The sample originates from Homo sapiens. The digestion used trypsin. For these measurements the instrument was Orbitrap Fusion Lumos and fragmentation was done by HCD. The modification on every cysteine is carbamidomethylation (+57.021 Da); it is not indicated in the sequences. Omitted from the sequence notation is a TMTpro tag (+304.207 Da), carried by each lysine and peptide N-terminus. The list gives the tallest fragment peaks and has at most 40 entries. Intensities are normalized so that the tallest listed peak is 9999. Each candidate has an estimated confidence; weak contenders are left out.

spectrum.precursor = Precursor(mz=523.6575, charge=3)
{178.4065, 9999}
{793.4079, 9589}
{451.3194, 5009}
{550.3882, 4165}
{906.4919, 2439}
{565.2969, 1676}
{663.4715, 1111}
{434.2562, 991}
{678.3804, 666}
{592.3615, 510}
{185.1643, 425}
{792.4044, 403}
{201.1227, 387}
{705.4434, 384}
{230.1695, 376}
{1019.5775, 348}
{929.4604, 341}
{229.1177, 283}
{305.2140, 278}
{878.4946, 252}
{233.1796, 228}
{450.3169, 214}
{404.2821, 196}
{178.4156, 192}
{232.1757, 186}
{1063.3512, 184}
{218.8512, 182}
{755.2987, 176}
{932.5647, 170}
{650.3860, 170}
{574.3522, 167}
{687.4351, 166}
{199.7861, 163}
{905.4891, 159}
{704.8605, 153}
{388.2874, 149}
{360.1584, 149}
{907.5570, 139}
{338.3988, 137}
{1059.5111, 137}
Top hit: EMLDILVK
How sure: very high
Alternatives: none found
Chemical formula: C59[13C]14H127N11[15N]4O19S | Calculated monoisotopic mass: 1567.9504 Da | Error: +0.1 ppm | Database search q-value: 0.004 | From protein: Rho GTPase-activating protein 10 (ARHGAP10, A1A4S6) | Order not shown by the fragments: none
Matched peaks: LD-CO internal 201.1227, LD internal 229.1177, cleaved tag 305.2140, MLD internal 360.1584, b1 434.2562, y1 451.3194, y2 550.3882, b2 565.2969, a3 650.3860, y3 663.4715, b3 678.3804, b4 793.4079, a5 878.4946, b5 906.4919, b6 1019.5775